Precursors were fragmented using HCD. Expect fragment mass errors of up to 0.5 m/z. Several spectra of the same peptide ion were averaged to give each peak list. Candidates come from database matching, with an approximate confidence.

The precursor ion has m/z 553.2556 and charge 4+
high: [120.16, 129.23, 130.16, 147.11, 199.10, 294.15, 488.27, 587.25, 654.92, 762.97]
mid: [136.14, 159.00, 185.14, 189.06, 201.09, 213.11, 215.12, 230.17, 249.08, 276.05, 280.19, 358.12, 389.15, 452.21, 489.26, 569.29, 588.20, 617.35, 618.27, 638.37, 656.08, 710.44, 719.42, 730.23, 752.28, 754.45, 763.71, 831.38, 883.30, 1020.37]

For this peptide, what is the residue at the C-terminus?
K (lysine).

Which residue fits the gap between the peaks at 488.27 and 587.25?
Subtraction gives 98.98, which matches the residue mass of valine (V) (99.07).

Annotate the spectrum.
147.11 → y1
294.15 → y2
452.21 → y4
638.37 → y5
752.28 → y6
883.30 → y7
1020.37 → y8
654.92 → y10²⁺
719.42 → y11²⁺
762.97 → y12²⁺
230.17 → b2
488.27 → b4
587.25 → b5
730.23 → b12²⁺
276.05 → y2-H2O
710.44 → y11-H2O²⁺
213.11 → b2-NH3
569.29 → b5-H2O
120.16 → F immonium
159.00 → W immonium
489.26 → b4 13C
588.20 → b5 13C

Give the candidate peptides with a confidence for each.
TKEEVVSEC[Carbamidomethyl]QHMNWGTFK
Estimated confidence: 99%

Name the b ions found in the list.
b2, b4, b5 and b12.

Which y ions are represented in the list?
y1, y2, y4, y5, y6, y7, y8, y10, y11 and y12.

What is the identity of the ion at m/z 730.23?
The signal at m/z 730.23 is annotated b12²⁺: the first 12 residues (TKEEVVSECQHM), charge 2+.